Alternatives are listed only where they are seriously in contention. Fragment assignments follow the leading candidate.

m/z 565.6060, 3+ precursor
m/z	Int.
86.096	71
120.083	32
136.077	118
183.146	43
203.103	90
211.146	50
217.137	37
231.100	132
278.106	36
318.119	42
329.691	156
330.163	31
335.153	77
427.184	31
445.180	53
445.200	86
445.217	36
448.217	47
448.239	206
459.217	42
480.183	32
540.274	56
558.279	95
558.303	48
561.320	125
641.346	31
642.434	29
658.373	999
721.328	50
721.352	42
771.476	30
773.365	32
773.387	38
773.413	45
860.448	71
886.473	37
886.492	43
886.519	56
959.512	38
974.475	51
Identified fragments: {"335.153": "y2 +C(cam)R", "448.239": "y3 +I", "561.320": "y4 +L", "658.373": "y5 +P", "329.691": "y5(2+)", "773.387": "y6 +D", "860.448": "y7 +S", "974.475": "y8 +N", "231.100": "b2 +TE", "330.163": "b3 +V", "445.200": "b4 +D", "558.279": "b5 +I", "721.352": "b6 +Y", "318.119": "y2-NH3", "641.346": "y5-NH3", "427.184": "b4-H2O", "540.274": "b5-H2O", "203.103": "a2", "211.146": "int. PL", "86.096": "immonium L/I", "136.077": "immonium Y"}
Proposed peptide: TEVDIYNSDPLIC(cam)R (0.99)
Modifications: carbamidomethylation on C13
Formula: C72H115N19O26S
Precursor mass error: -1.2 ppm
Explained intensity: 77%
Bond coverage: 11 of 13
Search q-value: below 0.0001
Protein: Monoglyceride lipase (MGLL, Q99685)
Location: 189-202
Protein's organism: Homo sapiens
Neutral mass: 1693.796 Da

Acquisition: Source species: Homo sapiens. Proteolysis: trypsin. The data come from TripleTOF 5600.